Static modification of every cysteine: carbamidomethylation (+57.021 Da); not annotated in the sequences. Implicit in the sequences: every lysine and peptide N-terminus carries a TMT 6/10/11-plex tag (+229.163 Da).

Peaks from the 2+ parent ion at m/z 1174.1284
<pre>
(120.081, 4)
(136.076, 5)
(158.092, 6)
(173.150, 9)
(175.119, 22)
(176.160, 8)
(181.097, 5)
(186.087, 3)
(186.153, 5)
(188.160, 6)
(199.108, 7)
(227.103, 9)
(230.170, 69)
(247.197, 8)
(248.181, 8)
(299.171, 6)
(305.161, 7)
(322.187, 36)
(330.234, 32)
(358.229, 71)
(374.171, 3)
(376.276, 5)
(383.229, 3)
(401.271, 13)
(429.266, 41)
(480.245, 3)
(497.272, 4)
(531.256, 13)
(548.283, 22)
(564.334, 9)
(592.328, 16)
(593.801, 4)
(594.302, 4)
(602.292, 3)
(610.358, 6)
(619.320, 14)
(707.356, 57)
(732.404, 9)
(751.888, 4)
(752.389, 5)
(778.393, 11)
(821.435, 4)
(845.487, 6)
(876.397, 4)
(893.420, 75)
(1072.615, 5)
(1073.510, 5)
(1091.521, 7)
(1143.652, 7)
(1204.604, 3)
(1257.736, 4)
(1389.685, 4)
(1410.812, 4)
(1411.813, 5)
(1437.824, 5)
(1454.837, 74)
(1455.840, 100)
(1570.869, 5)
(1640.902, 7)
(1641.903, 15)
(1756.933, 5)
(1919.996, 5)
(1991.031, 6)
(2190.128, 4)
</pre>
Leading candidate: QAYDADPTLANLLLAPEFR (confidence 99%)
Mods: only the fixed ones
Theoretical neutral mass: 2346.2423 Da
Precursor neutral mass: 2346.242 Da
Marked peaks: y1 = 175.119 | y2 = 322.187 | y4 = 548.283 | y5 = 619.320 | y6 = 732.404 | y7 = 845.487 | y9 = 1072.615 | y10 = 1143.652 | y13 = 1454.837 | y15 = 1640.902 | b1 = 358.229 | b2 = 429.266 | b3 = 592.328 | b4 = 707.356 | b5 = 778.393 | b6 = 893.420 | b8 = 1091.521 | b9 = 1204.604 | b11 = 1389.685 | y1-NH3 = 158.092 | y2-NH3 = 305.161 | y4-NH3 = 531.256 | y5-NH3 = 602.292 | b6-NH3 = 876.397 | b8-H2O = 1073.510 | a1 = 330.234 | a2 = 401.271 | a3 = 564.334 | internal PT-H2O = 181.097 | internal AN = 186.087 | internal PT = 199.108 | internal PE = 227.103 | internal LAN = 299.171 | internal PEF = 374.171 | internal PTLA = 383.229 | internal PTLAN = 497.272 | internal PTLANL = 610.358 | F immonium = 120.081 | Y immonium = 136.076 | tag ion = 230.170 | y13 13C = 1455.840

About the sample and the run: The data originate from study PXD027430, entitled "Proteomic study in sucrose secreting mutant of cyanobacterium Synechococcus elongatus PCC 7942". The sample was taken from Synechococcus elongatus PCC 7942 = FACHB-805. Experimental condition: strain: PCC 7942. Protease: trypsin. Instrument used: Q Exactive HF.